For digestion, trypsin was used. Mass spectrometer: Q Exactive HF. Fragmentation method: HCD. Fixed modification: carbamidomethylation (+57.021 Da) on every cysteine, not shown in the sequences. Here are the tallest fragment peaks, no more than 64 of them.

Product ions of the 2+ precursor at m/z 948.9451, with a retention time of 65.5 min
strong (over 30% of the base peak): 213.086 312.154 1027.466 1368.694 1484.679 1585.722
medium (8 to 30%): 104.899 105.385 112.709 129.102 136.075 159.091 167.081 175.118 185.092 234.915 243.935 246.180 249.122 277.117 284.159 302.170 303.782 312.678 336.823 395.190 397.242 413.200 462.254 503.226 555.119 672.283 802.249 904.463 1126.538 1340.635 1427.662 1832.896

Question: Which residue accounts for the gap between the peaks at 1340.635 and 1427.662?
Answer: Gap: 87.027 | Match: serine (S) | Residue mass: 87.032

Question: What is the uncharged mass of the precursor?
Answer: A neutral mass of 1895.876 Da follows from (m/z − 1.00728) × 2.

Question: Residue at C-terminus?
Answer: K (lysine).

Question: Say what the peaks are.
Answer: 246.180 [y2], 462.254 [y4], 1027.466 [y8], 1126.538 [y9], 1340.635 [y11], 1427.662 [y12], 1484.679 [y13], 1585.722 [y14], 213.086 [b2], 312.154 [b3], 413.200 [b4], 672.283 [b7], 129.102 [y1-18], 395.190 [b4-18], 185.092 [a2], 284.159 [a3], 136.075 [immonium Y], 159.091 [immonium W]

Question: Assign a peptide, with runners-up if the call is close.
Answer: PDVTGSDVVDTWYSEVK 99%